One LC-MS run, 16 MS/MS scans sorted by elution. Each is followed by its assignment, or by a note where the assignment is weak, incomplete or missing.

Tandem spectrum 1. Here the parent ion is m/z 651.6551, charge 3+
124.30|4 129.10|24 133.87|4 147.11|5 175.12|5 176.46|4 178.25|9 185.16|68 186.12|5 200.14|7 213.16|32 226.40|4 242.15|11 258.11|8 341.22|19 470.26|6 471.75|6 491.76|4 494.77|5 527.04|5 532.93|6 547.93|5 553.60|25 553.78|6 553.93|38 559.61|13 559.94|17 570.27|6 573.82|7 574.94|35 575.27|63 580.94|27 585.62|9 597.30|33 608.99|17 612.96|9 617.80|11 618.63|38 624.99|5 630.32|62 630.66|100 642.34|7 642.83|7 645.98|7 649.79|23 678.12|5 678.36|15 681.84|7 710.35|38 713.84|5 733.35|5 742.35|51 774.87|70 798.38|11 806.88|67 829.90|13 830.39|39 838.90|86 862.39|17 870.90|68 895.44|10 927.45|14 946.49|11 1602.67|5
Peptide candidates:
- VLQEGKETSVREM[+15.9949]M[+15.9949]QR 90%
Measured neutral mass: 1951.943 Da
Peak assignments:
y1+	175.12
a2+	185.16
b2+	213.16
b3+	341.22
b4+	470.26
y14+++	580.94
y10-CH4SO++	617.80
y15+++	618.63
parent-CH4SO+++	630.32
parent-CH4SO+++ iso1	630.66
parent-NH3+++	645.98
y10++	649.79
y11-CH4SO++	681.84
y12-CH4SO++	710.35
y11++	713.84
y12-H2O++	733.35
y12++	742.35
y13-CH4SO++	774.87
y13++	806.88
y14-CH4SO++	838.90
y14-NH3++	862.39
y14++	870.90
y15-CH4SO++	895.44
y15++	927.45

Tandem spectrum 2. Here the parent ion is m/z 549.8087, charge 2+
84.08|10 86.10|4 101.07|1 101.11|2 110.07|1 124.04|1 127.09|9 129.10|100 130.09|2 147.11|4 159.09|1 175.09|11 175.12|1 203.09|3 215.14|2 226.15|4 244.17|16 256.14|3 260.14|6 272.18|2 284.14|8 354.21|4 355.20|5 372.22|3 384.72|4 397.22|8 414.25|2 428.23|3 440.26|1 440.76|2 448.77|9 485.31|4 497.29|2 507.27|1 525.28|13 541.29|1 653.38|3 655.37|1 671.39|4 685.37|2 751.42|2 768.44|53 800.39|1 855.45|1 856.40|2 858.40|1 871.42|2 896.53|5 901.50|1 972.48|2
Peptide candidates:
- AMKPWIQPK 99%
Measured neutral mass: 1097.603 Da
Peak assignments:
imm(K-NH3)	84.08
imm(L/I)	86.10
imm(Q)	101.07
imm(K)	101.11
y1-H2O+	129.10
y1-NH3+	130.09
y1+	147.11
imm(W)	159.09
a2+	175.09
b2+	203.09
y2-H2O+	226.15
y2+	244.17
int. PW-CO	256.14
int. MK	260.14
int. PW	284.14
y3-H2O+	354.21
y3-NH3+	355.20
y3+	372.22
y6++	384.72
int. PWI	397.22
b4+	428.23
y7-NH3++	440.26
y7-NH3++ iso1	440.76
y7++	448.77
y4+	485.31
int. PWIQ	525.28
parent-NH3++	541.29
y5+	671.39
y6-NH3+	751.42
y6+	768.44
b7+	855.45
y7+	896.53

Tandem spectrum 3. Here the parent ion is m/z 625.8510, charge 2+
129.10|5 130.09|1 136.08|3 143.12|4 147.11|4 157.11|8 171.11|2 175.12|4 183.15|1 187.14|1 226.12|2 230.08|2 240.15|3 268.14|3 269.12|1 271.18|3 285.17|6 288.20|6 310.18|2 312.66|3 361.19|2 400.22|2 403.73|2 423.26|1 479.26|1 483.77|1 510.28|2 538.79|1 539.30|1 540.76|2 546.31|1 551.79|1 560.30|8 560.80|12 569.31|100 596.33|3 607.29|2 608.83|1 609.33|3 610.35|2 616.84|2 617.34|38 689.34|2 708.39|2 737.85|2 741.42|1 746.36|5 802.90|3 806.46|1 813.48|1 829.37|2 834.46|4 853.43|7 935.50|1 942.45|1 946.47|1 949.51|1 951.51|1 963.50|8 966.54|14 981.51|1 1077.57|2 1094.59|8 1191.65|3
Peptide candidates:
- RQPQNPIERL 99%
Measured neutral mass: 1249.687 Da
Peak assignments:
b2-NH3+	268.14
y2-NH3+	271.18
b2+	285.17
y2+	288.20
b5++	312.66
b6++	361.19
y3-NH3+	400.22
y8++	483.77
b4+	510.28
y9-H2O++	538.79
y9-H2O++ iso1	539.30
b9-NH3++	551.79
b9++	560.30
b5-NH3+	607.29
y5-NH3+	610.35
parent-H2O++	616.84
parent-NH3++	617.34
y6+	741.42
a7+	806.46
b7+	834.46
a8+	935.50
b8-NH3+	946.47
y8-NH3+	949.51
b8+	963.50
y8+	966.54
y9-NH3+	1077.57
y9+	1094.59
Another precursor seems to contribute: NDADKVADIYK, 2+, precursor 626.31. Ions: y1+ 147.11, b2+ 230.08, y2+ 310.18, y3+ 423.26, y5+ 609.33, y6+ 708.39, b8+ 829.37, b9+ 942.45, y8+ 951.51

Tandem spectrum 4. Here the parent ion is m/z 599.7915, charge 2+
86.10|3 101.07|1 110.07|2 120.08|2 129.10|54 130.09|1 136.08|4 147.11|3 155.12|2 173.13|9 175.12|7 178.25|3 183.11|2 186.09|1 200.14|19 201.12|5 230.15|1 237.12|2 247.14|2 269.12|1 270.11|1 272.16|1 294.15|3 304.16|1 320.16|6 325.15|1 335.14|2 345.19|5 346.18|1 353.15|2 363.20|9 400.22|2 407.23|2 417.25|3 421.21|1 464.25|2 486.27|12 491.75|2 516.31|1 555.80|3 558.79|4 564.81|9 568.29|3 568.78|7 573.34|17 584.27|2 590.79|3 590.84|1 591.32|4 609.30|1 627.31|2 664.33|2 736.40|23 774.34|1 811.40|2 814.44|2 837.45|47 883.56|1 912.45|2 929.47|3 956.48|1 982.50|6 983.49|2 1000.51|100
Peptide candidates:
- QGTTFQEIM[+15.9949]K 90%
Measured neutral mass: 1197.568 Da
Peak assignments:
imm(L/I)	86.10
a1+	101.07
imm(F)	120.08
y1-H2O+	129.10
y1-NH3+	130.09
y1+	147.11
b2+	186.09
y2-CH4SO+	230.15
b3-H2O+	269.12
b3-NH3+	270.11
y2+	294.15
y3+	407.23
parent-H2O++	590.79
y5+	664.33
b7-H2O+	774.34
y6+	811.40
y7+	912.45
Another precursor seems to contribute: AKYTYGVLER, 2+, precursor 600.32. Ions: y1+ 175.12, b2+ 200.14, y2+ 304.16, b3+ 363.20, y3+ 417.25, b4+ 464.25, y4+ 516.31, y5+ 573.34, b5+ 627.31, y6+ 736.40, y7+ 837.45, y8+ 1000.51

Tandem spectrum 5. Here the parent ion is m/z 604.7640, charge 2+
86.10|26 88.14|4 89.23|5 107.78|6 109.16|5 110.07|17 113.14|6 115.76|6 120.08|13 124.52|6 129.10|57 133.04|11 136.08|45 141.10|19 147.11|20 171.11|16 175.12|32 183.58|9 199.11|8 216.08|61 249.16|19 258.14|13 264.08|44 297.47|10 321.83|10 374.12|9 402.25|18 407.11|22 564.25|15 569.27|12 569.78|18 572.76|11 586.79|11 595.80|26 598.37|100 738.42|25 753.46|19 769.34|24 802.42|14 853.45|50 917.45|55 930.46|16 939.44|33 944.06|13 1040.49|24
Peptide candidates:
- C[+57.0215]MDGM[+15.9949]PVNIR 99%
Measured neutral mass: 1207.513 Da
Peak assignments:
imm(L/I)	86.10
a1+	133.04
y1+	175.12
a2+	264.08
y3+	402.25
b3+	407.11
parent-CH4SO++	572.76
y5+	598.37
y7-CH4SO+	738.42
y7+	802.42
y8-CH4SO+	853.45
y8+	917.45

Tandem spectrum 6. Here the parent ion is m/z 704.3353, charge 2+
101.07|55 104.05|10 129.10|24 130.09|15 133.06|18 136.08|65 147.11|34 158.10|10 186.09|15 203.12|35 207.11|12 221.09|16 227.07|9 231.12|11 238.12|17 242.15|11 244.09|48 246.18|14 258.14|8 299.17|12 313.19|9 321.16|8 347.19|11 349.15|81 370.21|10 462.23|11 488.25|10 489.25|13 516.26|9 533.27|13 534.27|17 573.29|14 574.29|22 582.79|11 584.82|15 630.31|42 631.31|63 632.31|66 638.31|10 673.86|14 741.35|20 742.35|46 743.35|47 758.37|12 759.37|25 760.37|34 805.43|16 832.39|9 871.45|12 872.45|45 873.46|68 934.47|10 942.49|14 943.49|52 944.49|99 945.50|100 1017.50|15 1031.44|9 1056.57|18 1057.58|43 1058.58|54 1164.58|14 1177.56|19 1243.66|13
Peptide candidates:
- DQFGKEYYMVK 99%
Measured neutral mass: 1406.656 Da
Peak assignments:
imm(Q)	101.07
imm(M)	104.05
y1-H2O+	129.10
y1-NH3+	130.09
imm(Y)	136.08
y1+	147.11
b2-NH3+	227.07
b2+	244.09
y2+	246.18
y9++	582.79
y10-NH3++	638.31
y6+	832.39
y8+	1017.50
b8+	1031.44
y9+	1164.58

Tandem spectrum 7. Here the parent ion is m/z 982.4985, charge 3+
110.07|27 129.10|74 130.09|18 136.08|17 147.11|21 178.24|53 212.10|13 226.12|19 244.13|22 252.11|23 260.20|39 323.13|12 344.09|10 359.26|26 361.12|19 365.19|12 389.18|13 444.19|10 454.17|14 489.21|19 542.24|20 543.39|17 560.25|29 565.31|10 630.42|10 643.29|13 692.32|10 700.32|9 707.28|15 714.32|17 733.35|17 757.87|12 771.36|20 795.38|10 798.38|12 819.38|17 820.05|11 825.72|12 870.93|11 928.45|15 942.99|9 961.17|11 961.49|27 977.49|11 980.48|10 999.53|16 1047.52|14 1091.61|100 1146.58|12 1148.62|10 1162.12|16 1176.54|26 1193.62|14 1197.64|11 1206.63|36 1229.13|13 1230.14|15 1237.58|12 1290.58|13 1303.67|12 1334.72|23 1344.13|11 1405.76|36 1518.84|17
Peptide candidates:
- MNDKAM[+15.9949]QIIDNHLAKDPNSYSALVLK 99%
Measured neutral mass: 2944.474 Da
Peak assignments:
imm(H)	110.07
y1-H2O+	129.10
y1-NH3+	130.09
imm(Y)	136.08
y1+	147.11
int. PN	212.10
int. DK	244.13
int. NH	252.11
y2+	260.20
b3-NH3+	344.09
y3+	359.26
b3+	361.12
int. NHL	365.19
int. M[+15.9949]QI	389.18
b4+	489.21
b5-H2O+	542.24
y5+	543.39
b5+	560.25
y6+	630.42
b6-CH4SO+	643.29
b6+	707.28
b12++	714.32
y17++	942.99
parent-CH4SO+++	961.17
y18++	999.53
y10+	1091.61
b10+	1176.54
y21++	1193.62
y11+	1206.63
y22++	1229.13
b22++	1237.58
b11+	1290.58
y12+	1334.72
y13+	1405.76
y14+	1518.84

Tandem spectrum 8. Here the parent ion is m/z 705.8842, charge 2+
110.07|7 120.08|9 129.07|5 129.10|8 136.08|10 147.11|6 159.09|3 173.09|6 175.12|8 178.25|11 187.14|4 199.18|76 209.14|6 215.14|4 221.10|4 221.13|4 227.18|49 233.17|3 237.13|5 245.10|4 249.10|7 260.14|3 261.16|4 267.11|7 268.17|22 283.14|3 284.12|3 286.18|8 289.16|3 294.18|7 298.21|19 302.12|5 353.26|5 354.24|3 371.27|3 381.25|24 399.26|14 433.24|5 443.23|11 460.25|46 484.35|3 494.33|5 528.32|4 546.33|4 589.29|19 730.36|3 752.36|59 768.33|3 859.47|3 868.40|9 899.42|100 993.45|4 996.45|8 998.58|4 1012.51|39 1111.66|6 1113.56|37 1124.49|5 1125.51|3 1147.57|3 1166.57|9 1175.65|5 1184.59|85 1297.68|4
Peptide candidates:
- IIATLFYEPSTR 99%
Measured neutral mass: 1409.754 Da
Peak assignments:
imm(F)	120.08
imm(Y)	136.08
int. AT	173.09
y1+	175.12
int. TL-CO	187.14
a2+	199.18
int. TL	215.14
b2+	227.18
int. LF-CO	233.17
int. LF	261.16
int. IAT-H2O	268.17
int. IAT	286.18
b3+	298.21
a4+	371.27
b4-H2O+	381.25
b4+	399.26
int. ATLF	433.24
y4-NH3+	443.23
y4+	460.25
b5-H2O+	494.33
y5+	589.29
y6+	752.36
y7+	899.42
y8+	1012.51
y9+	1113.56
y10-H2O+	1166.57
y10+	1184.59
y11+	1297.68

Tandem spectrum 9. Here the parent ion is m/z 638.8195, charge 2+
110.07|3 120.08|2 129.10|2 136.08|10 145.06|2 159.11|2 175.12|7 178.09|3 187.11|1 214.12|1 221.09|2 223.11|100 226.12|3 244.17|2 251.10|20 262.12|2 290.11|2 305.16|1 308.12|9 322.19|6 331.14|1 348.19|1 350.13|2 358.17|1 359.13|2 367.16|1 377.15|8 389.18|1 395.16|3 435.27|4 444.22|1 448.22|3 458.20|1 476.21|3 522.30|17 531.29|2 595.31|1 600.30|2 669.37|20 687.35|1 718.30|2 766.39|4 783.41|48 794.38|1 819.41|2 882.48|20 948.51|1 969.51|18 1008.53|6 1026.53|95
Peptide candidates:
- SYGSVNFSIFR 99%
Measured neutral mass: 1275.624 Da
Peak assignments:
imm(F)	120.08
imm(Y)	136.08
int. GS	145.06
int. SV-CO	159.11
y1+	175.12
int. SV	187.11
int. VN	214.12
int. YG	221.09
a2+	223.11
b2+	251.10
int. NF	262.12
b3-H2O+	290.11
y2-NH3+	305.16
b3+	308.12
y2+	322.19
int. FSI	348.19
int. GSVN	358.17
a4+	367.16
b4-H2O+	377.15
b4+	395.16
y3+	435.27
int. SVNF	448.22
b5-H2O+	476.21
y4+	522.30
y10++	595.31
y5+	669.37
y6-NH3+	766.39
y6+	783.41
y7+	882.48
y8+	969.51
y9-H2O+	1008.53
y9+	1026.53

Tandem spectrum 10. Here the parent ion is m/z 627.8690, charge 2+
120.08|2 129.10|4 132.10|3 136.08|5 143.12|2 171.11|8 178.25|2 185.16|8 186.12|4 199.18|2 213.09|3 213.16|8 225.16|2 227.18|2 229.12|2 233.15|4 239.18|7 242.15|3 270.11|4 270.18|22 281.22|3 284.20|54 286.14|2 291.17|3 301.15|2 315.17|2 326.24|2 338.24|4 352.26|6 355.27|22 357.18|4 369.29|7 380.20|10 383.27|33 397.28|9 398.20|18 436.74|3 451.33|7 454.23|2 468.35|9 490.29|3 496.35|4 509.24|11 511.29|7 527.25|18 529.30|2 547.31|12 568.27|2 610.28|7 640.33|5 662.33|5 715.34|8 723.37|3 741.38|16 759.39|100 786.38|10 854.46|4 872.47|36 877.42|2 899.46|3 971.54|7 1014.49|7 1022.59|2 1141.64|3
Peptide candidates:
- VAIVILNWNGR 90%
Measured neutral mass: 1253.723 Da
Peak assignments:
a2+	143.12
b2+	171.11
int. IV-CO	185.16
int. IL-CO	199.18
int. IV	213.16
int. IL	227.18
b3+	284.20
int. IVI	326.24
a4+	355.27
y6++	380.20
b4+	383.27
int. AIVI	397.28
y7++	436.74
a5+	468.35
b5+	496.35
y6+	759.39
y7+	872.47
y8+	971.54

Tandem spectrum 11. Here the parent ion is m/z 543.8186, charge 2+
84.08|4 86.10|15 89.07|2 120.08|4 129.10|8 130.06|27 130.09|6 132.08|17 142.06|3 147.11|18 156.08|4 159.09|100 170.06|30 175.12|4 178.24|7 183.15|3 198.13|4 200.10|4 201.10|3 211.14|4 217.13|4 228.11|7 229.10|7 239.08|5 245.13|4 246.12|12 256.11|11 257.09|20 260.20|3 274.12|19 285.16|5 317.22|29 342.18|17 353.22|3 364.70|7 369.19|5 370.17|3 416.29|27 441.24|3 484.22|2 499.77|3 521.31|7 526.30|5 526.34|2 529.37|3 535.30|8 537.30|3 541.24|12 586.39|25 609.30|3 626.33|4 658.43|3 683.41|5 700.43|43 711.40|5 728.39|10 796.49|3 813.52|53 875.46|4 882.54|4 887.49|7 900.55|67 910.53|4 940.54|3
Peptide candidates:
- WSLNGIVGIK 99%
Measured neutral mass: 1085.623 Da
Peak assignments:
imm(K-NH3)	84.08
imm(L/I)	86.10
y1-H2O+	129.10
y1-NH3+	130.09
y1+	147.11
imm(W)	159.09
a2+	246.12
b2-H2O+	256.11
y2+	260.20
b2+	274.12
int. LNG	285.16
y3+	317.22
b3-H2O+	369.19
y4+	416.29
b4-NH3+	484.22
y5+	529.37
parent-NH3++	535.30
b5-NH3+	541.24
y6+	586.39
y7-NH3+	683.41
y7+	700.43
y8-NH3+	796.49
y8+	813.52
y9-H2O+	882.54
y9+	900.55

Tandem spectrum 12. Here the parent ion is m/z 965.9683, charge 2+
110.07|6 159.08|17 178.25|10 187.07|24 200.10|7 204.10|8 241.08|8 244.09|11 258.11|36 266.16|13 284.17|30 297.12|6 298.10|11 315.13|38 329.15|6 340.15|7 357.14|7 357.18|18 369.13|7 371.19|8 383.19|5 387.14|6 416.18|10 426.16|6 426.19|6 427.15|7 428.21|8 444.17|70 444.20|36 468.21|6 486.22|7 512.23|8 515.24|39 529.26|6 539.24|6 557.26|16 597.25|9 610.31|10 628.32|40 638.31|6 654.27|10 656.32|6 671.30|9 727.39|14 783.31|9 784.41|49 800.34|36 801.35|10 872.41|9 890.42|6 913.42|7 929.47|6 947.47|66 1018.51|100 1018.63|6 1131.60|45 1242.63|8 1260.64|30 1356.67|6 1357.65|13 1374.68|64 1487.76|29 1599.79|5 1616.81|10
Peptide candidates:
- DAQELNEIAYGVLAC[+57.0215]HK 99%
Measured neutral mass: 1929.922 Da
Peak assignments:
imm(H)	110.07
a2+	159.08
b2+	187.07
int. AQ	200.10
int. NE	244.09
int. QE	258.11
y2-H2O+	266.16
y2+	284.17
b3-H2O+	297.12
int. C[+57.0215]H	298.10
b3+	315.13
int. AQE	329.15
int. ELN	357.18
int. AC[+57.0215]H	369.13
int. QEL	371.19
a4+	416.18
b4-H2O+	426.16
y3-H2O+	426.19
b4-NH3+	427.15
int. NEIA	428.21
b4+	444.17
y3+	444.20
int. ELNE	486.22
y4+	515.24
a5+	529.26
b5-H2O+	539.24
b5+	557.26
y5+	628.32
b6-NH3+	654.27
b6+	671.30
y6+	727.39
b7-NH3+	783.31
y7+	784.41
b7+	800.34
b8+	913.42
y8+	947.47
y9+	1018.51
y10+	1131.60
y11-H2O+	1242.63
y11+	1260.64
y12-H2O+	1356.67
y12-NH3+	1357.65
y12+	1374.68
y14-NH3+	1599.79
y14+	1616.81

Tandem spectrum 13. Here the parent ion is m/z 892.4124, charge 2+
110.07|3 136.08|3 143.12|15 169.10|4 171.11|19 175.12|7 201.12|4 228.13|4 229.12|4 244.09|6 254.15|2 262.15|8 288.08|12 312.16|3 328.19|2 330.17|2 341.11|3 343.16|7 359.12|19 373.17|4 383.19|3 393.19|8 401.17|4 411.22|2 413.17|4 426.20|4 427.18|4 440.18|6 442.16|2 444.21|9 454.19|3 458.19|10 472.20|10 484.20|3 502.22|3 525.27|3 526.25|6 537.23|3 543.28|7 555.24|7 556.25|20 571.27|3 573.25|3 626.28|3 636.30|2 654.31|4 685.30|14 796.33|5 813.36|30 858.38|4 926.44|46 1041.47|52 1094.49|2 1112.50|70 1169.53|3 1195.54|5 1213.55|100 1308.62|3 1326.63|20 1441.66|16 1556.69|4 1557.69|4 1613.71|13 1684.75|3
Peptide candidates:
- VAGDDLTADIQEYMSR 99%
Measured neutral mass: 1782.810 Da
Peak assignments:
imm(Y)	136.08
a2+	143.12
b2+	171.11
y1+	175.12
int. DL-CO	201.12
b3+	228.13
int. DL	229.12
int. AGD	244.09
y2+	262.15
int. GDD	288.08
int. DLT-H2O	312.16
int. DLT	330.17
b4+	343.16
int. AGDD	359.12
y3+	393.19
int. GDDL	401.17
b5-H2O+	440.18
b5+	458.19
a6+	543.28
y4+	556.25
b6+	571.27
b7-H2O+	654.31
y5+	685.30
y6-NH3+	796.33
y6+	813.36
b9+	858.38
y7+	926.44
y8+	1041.47
y9-H2O+	1094.49
y9+	1112.50
y10-H2O+	1195.54
y10+	1213.55
y11-H2O+	1308.62
y11+	1326.63
y12+	1441.66
y13+	1556.69
y13+ iso1	1557.69
y14+	1613.71
y15+	1684.75

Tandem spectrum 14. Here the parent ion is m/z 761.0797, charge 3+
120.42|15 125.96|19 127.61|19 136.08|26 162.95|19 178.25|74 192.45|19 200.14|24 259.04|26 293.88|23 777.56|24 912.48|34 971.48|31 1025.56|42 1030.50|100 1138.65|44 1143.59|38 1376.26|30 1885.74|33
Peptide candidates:
- NLLDKVDNLIIGGGMGYTFIK 60%
- none of these 40%
Measured neutral mass: 2280.217 Da
Peak assignments:
imm(Y)	136.08
a2+	200.14
b8+	912.48
b9+	1025.56
y10+	1030.50
b10+	1138.65
y11+	1143.59

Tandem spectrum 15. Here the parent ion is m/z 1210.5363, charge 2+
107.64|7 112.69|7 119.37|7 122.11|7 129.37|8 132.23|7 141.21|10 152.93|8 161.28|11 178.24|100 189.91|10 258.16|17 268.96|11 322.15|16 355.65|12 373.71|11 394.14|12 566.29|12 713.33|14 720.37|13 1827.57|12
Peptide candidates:
- MDFESLDLNDDILDALYDM[+15.9949]R 60%
- none of these 40%
Measured neutral mass: 2419.058 Da
Peak assignments:
y2-CH4SO+	258.16
y2+	322.15
b3+	394.14
y5+	713.33
y6-CH4SO+	720.37

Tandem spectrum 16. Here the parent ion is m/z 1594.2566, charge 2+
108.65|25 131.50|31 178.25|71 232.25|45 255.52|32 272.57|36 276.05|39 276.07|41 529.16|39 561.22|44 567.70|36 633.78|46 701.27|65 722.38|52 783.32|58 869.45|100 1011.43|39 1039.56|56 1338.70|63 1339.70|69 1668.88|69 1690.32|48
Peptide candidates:
- EVDENNVQTGEFSASEIAVEAVFAYELAR 60%
- none of these 40%
Measured neutral mass: 3186.499 Da
Peak assignments:
b6+	701.27
y6+	722.38
b7-NH3+	783.32
y7+	869.45
b9-H2O+	1011.43
y9+	1039.56
y12+	1338.70
y12+ iso1	1339.70

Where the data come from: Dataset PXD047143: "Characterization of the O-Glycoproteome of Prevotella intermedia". The sample comes from Prevotella intermedia ATCC 25611 = DSM 20706. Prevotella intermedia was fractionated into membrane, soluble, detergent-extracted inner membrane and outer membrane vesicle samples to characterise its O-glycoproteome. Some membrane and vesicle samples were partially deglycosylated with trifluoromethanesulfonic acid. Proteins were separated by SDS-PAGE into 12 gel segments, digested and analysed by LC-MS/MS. Recorded for this sample: strain: ATCC 25611. The proteins were cleaved with trypsin. Instrument: Orbitrap Fusion Lumos.